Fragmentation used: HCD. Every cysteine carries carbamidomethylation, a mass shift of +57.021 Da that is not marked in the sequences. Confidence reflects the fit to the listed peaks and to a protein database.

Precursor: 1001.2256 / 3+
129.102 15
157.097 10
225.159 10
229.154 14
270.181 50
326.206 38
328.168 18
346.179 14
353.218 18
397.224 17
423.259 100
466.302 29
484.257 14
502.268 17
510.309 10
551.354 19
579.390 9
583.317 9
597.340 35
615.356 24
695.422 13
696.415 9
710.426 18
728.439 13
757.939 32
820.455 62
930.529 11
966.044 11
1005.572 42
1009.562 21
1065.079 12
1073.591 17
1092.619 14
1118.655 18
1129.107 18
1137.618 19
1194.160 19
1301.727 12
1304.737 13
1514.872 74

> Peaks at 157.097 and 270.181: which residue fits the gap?
A gap of 113.084 fits leucine or isoleucine (L/I), residue mass 113.084.

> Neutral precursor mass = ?
A neutral mass of 3000.655 Da follows from (m/z − 1.00728) × 3.

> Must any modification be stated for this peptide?
No, none.

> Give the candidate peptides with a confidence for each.
  GVLMTLLQQSAMTLPLWIGKPGDKPPPL | 99%

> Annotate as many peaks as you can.
y2 at 229.154, y3 at 326.206, y4 at 423.259, y5 at 551.354, y8 at 820.455, y10 at 1005.572, y11 at 1118.655, y12 at 1304.737, y14 at 1514.872, y14++ at 757.939, y17++ at 930.529, y18++ at 966.044, y19++ at 1009.562, y20++ at 1073.591, y21++ at 1137.618, y22++ at 1194.160, b2 at 157.097, b3 at 270.181, b5 at 502.268, b6 at 615.356, b7 at 728.439, y20-NH3++ at 1065.079, y21-NH3++ at 1129.107, b5-H2O at 484.257, b6-H2O at 597.340, b7-H2O at 710.426, a2 at 129.102, internal LMT-H2O at 328.168, internal LMT at 346.179, internal PLW at 397.224, internal LPLW at 510.309, internal PLWIGK at 695.422